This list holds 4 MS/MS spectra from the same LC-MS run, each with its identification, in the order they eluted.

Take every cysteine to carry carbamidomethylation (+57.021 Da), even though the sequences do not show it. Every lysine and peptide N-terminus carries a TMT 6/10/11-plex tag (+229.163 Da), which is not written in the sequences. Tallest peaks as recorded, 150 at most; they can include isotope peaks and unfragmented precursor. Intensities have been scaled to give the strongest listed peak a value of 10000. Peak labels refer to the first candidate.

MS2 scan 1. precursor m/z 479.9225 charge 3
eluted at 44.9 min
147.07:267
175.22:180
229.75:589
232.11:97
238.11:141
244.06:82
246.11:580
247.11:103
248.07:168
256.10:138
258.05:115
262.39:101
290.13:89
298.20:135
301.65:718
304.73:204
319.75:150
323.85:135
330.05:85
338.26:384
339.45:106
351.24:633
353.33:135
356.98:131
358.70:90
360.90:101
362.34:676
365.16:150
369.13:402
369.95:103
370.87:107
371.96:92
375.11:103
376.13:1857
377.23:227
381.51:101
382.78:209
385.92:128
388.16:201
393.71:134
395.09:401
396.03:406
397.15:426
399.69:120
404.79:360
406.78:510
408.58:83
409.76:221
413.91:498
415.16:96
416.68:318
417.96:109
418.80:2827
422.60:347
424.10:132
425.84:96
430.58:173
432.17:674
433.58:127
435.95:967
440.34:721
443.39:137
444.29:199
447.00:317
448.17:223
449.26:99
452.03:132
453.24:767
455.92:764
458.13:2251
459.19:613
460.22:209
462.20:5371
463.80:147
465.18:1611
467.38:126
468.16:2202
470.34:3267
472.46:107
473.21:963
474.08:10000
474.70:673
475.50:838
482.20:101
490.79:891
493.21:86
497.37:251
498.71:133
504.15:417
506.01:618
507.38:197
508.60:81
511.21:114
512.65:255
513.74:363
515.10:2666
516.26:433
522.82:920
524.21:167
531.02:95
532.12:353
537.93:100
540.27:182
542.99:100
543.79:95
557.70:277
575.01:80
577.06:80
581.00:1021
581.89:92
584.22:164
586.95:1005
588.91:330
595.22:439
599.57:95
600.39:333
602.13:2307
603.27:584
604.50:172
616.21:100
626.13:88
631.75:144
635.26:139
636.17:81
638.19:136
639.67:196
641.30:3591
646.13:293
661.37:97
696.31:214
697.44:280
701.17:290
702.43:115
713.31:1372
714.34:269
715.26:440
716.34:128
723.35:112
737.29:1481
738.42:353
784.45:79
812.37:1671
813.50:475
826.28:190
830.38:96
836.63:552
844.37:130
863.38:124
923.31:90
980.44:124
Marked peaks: 301.65 y6²⁺, 351.24 y7²⁺, 418.80 b6²⁺, 458.13 y4, 459.19 y4 iso1, 462.20 b7²⁺, 474.08 parent-H2O³⁺, 490.79 b8²⁺, 512.65 y10²⁺, 515.10 y5, 516.26 y5 iso1, 602.13 y6, 603.27 y6 iso1, 701.17 y7, 737.29 b5, 738.42 b5 iso1, 812.37 y8-H2O, 813.50 y8-H2O iso1
Best candidate: PSPPEVSGPADR [99%]
PTMs: only the fixed ones
Bonds covered: 5 of 11
Residues the ladder does not order: P1-S2, P3-E5, P9-R12

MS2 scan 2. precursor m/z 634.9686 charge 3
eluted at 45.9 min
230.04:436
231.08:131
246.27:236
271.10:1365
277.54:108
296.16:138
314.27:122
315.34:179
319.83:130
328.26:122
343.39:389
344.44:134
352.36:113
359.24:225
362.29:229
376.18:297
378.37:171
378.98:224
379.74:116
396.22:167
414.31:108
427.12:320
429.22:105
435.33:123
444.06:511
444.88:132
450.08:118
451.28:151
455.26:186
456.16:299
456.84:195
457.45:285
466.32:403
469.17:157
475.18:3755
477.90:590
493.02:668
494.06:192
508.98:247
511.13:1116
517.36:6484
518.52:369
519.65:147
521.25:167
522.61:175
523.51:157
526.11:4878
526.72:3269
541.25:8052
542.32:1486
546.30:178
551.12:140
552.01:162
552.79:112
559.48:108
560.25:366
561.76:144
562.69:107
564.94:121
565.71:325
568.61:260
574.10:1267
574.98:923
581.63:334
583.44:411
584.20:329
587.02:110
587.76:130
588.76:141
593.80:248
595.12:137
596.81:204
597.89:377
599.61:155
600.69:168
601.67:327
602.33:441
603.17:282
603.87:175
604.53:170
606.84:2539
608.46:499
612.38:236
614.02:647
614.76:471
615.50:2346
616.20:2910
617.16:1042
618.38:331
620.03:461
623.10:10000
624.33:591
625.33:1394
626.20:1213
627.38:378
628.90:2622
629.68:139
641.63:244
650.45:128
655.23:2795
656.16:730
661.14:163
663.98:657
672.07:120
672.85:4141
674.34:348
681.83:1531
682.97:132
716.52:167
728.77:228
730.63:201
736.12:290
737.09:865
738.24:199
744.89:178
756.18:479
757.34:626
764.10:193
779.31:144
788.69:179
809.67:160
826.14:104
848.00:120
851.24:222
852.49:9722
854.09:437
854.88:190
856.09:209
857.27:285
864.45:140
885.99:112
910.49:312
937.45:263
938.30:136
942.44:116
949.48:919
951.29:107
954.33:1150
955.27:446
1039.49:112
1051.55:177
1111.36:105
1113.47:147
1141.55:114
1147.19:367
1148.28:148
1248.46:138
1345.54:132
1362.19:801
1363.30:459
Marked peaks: 246.27 y2, 271.10 y5²⁺, 444.06 y4, 444.88 y4 iso1, 475.18 b6²⁺, 477.90 y9²⁺, 517.36 y10-H2O²⁺, 526.11 y10²⁺, 541.25 y5, 542.32 y5 iso1, 574.10 b8²⁺, 616.20 b9-H2O²⁺ or b9-NH3²⁺, 628.90 parent-H2O³⁺, 655.23 y6, 656.16 y6 iso1, 672.85 b10-H2O²⁺, 681.83 b10²⁺, 737.09 b4, 738.24 b4 iso1, 756.18 y7, 757.34 y14²⁺, 852.49 b5, 857.27 y8, 949.48 b6, 954.33 y9, 955.27 y9 iso1
Best candidate: CMTDDPPTTNPPTAR [99%]
PTMs: only the fixed ones
Bonds covered: 10 of 14
Protein's organism: Mus musculus
Cleavage: one end was not made by the enzyme
Residues the ladder does not order: M2-D4, P12-T13, A14-R15

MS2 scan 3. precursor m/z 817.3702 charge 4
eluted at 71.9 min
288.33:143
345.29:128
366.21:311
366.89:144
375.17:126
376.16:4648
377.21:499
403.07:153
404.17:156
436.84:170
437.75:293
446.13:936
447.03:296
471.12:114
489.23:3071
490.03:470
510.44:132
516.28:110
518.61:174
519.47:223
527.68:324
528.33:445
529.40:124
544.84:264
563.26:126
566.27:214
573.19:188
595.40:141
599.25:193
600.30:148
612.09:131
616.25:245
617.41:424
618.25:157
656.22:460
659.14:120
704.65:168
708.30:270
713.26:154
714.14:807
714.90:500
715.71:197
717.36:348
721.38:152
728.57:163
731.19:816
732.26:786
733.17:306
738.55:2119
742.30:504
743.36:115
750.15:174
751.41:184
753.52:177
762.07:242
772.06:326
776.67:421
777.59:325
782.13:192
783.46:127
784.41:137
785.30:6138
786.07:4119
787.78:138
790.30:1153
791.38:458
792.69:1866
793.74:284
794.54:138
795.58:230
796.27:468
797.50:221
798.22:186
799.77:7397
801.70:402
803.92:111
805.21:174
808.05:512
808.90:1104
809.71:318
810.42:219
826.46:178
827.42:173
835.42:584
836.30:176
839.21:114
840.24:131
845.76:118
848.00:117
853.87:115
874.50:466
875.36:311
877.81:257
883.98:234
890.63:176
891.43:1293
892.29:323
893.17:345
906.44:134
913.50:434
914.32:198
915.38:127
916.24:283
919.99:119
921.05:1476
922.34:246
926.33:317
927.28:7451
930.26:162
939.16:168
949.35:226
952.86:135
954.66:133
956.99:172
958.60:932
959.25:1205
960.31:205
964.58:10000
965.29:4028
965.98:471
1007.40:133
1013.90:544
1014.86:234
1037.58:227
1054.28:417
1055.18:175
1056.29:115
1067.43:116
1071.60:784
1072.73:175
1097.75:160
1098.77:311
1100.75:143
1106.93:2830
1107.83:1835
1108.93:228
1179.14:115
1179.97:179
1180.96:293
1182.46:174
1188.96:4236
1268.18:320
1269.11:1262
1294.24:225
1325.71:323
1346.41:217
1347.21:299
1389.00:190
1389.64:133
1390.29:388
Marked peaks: 376.16 y1, 377.21 y1 iso1, 446.13 y5²⁺, 489.23 y2, 617.41 y3, 618.25 y3 iso1, 714.14 b10²⁺ or y4-NH3, 731.19 y4, 790.30 b12-H2O²⁺ or b5-NH3, 799.77 b12²⁺, 835.42 y12²⁺, 891.43 y5, 921.05 y14²⁺, 1013.90 b16²⁺, 1106.93 b18²⁺, 1188.96 b19²⁺
Best candidate: TPIEHTCENN(+0.98)GNPCGDDAYCNQIK [90%]
PTMs: deamidation on N10
Bonds covered: 9 of 23
Protein's organism: Mus musculus
Residues the ladder does not order: T1-N10, G11-N12, P13-D16, D17-A18

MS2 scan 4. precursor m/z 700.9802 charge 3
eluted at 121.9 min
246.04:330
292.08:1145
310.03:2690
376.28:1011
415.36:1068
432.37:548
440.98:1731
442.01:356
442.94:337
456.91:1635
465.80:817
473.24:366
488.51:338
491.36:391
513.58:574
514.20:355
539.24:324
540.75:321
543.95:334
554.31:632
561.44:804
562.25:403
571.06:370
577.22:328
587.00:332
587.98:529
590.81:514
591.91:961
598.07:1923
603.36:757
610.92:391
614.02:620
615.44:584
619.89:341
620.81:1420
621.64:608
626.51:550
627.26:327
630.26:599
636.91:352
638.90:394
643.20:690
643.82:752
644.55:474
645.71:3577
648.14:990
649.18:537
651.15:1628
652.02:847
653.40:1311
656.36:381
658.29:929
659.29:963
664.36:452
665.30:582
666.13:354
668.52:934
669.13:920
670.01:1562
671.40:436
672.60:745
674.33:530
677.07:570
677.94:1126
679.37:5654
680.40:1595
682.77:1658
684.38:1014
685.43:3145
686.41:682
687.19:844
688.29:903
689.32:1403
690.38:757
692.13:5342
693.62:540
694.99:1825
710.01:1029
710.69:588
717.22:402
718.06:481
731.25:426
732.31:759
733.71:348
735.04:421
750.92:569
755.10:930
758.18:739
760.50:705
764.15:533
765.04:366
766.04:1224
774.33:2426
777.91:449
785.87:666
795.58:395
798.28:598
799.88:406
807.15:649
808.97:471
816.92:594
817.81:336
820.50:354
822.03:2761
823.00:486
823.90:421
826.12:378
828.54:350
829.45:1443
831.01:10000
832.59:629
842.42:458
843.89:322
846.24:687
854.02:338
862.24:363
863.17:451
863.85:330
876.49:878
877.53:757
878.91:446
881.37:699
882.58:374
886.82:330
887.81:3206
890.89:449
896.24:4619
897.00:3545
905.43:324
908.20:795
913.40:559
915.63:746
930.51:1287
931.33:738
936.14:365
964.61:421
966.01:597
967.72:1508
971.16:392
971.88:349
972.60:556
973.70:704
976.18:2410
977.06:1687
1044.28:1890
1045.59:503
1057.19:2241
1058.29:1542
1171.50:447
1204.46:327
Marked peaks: 310.03 y2, 440.98 y3, 442.01 y3 iso1, 643.20 b4, 694.99 parent-H2O³⁺, 758.18 b5, 774.33 b12²⁺, 831.01 b13²⁺, 896.24 b14²⁺, 976.18 b15²⁺, 1044.28 b8, 1057.19 y8, 1058.29 y8 iso1
Best candidate: AQDVDATNPNYEIMCM [90%]
PTMs: only the fixed ones
Bonds covered: 7 of 15
Cleavage: one end was not made by the enzyme
Residues the ladder does not order: A1-V4, A6-N8, P9-E12

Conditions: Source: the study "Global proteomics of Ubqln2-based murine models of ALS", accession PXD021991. The study's record names Homo sapiens and Mus musculus. Experimental condition: material: hippocampus; tmt channels: Ubqln2 knockout and wild type littermates mixed; method: TMT10-plex SPS-MS3, Orbitrap Fusion; fraction: 7. Proteolytic enzyme: trypsin. Peptide fragmentation: CID. Fragments were measured at unit resolution, so match them within 0.5 m/z.